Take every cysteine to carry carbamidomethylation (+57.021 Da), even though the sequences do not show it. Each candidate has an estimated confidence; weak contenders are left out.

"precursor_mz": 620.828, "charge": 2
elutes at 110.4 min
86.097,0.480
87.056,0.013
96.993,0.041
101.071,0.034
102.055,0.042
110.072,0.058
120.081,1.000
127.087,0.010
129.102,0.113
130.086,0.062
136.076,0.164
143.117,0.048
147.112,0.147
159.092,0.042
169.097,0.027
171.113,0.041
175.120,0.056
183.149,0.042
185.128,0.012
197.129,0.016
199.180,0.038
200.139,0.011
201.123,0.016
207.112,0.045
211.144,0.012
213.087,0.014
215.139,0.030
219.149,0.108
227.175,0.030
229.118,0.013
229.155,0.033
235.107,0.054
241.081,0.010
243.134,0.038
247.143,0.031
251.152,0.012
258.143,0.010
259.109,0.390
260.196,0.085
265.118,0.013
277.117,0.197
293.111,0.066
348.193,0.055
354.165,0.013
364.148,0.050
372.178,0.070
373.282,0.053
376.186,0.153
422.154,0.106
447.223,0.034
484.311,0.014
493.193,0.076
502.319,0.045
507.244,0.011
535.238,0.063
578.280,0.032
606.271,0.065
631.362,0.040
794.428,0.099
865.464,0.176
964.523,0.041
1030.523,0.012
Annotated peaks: 120.081 is F immonium, 86.097 is L/I immonium, 259.109 is b2-H2O, 277.117 is b2, 865.464 is y7, 136.076 is Y immonium, 376.186 is b3, 147.112 is y1, 129.102 is y1-H2O, 219.149 is int(FV-CO), 422.154 is int(YEE), 794.428 is y6, 260.196 is y2, 493.193 is int(AYEE), 372.178 is int(EEL), 293.111 is int(YE), 535.238 is int(YEEL), 130.086 is y1-NH3, 348.193 is a3, 235.107 is int(AY), 373.282 is y3, 364.148 is int(AYE), 143.117 is int(VA-CO), 207.112 is int(AY-CO), 502.319 is y4, 102.055 is a1, 171.113 is int(VA), 631.362 is y5, 199.180 is int(LI-CO), 243.134 is int(EL), 447.223 is b4, 247.143 is int(FV), 227.175 is int(LI), 215.139 is int(EL-CO), 484.311 is y4-H2O, 265.118 is int(YE-CO), 354.165 is int(EEL-H2O)
Sequence: [Acetyl]-SFVAYEELIK
P(correct): 99%
Competing matches: none close
PTMs: acetylation on the N-terminus; Molecular formula: C59H89N11O18; Protein's organism: Homo sapiens; Order not shown by the fragments: S1-F2

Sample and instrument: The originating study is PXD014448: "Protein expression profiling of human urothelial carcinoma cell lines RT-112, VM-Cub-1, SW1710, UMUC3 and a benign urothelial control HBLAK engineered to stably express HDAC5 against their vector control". In terms of species, the sample is from Homo sapiens. Conditions of this sample: strain: UM-UC-3; material: cultured cells; genotype: empty vector control; health: urothelial carcinoma; medium: DMEM GlutaMAX with 10% fetal calf serum. The digestion used trypsin. Acquired on Q Exactive with HCD.